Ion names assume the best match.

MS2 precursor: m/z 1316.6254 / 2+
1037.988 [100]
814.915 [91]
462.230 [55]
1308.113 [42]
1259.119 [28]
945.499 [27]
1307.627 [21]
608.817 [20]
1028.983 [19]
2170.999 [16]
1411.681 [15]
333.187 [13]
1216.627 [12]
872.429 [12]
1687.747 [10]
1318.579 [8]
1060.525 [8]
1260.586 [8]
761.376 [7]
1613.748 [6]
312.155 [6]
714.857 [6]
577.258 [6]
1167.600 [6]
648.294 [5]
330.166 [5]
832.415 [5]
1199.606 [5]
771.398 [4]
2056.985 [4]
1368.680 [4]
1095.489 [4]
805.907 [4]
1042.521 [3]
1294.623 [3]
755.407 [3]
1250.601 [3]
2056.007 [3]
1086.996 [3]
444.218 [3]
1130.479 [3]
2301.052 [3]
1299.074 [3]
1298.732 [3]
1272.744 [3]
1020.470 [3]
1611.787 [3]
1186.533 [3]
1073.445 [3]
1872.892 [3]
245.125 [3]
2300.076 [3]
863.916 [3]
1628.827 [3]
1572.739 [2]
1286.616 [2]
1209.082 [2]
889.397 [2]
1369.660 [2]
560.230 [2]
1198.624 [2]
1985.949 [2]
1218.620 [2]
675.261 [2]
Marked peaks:
m/z 333.187: y3
m/z 462.230: y4
m/z 577.258: y5
m/z 648.294: y6
m/z 761.376: y7
m/z 832.415: y8
m/z 945.499: y9
m/z 1060.525: y10
m/z 1216.627: y11
m/z 608.817: y11^2+
m/z 714.857: y13^2+
m/z 771.398: y14^2+
m/z 1628.827: y15
m/z 814.915: y15^2+
m/z 872.429: y16^2+
m/z 1872.892: y17
m/z 1037.988: y18^2+
m/z 1259.119: y22^2+
m/z 330.166: b3
m/z 889.397: b7
m/z 1687.747: b14
m/z 2170.999: b19
m/z 245.125: y2-NH3
m/z 444.218: y4-H2O
m/z 560.230: y5-NH3
m/z 1042.521: y10-H2O
m/z 1198.624: y11-H2O
m/z 1199.606: y11-NH3
m/z 1411.681: y13-NH3
m/z 1611.787: y15-NH3
m/z 805.907: y15-H2O^2+
m/z 863.916: y16-NH3^2+
m/z 1028.983: y18-H2O^2+
m/z 1086.996: y19-NH3^2+
m/z 1250.601: y22-NH3^2+
m/z 312.155: b3-H2O
m/z 1073.445: b9-H2O
m/z 1186.533: b10-H2O
m/z 1307.627: parent-H2O^2+
m/z 1308.113: parent-NH3^2+
Top hit: DTILDW[Oxidation]EDSLPDRDLALADEASR
Confidence: 90%
Close rivals: -
Modifications: oxidation on W6
Molecular formula: C111H174N30O44
Backbone bonds with an ion: 17 of 22
From protein: NAD-dependent protein deacylase sirtuin-6 (SIRT6, Q8N6T7)
Position in protein: 183-205
Taxon: Homo sapiens
Order not fixed by the main ion series: T2-I3, L4-D5, P11-D12, A21-R23

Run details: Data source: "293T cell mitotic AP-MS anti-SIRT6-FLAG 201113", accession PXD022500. Organism of origin: Homo sapiens. The sample: strain: HEK293T; material: cells; treatment: paclitaxel (mitotic arrest); time: mitosis; medium: DMEM with 10% fetal bovine serum; extract: anti-FLAG immunoprecipitation, in-gel digest. Proteins were proteolysed with trypsin. Tandem mass spectra were obtained on Q Exactive HF by means of HCD fragmentation.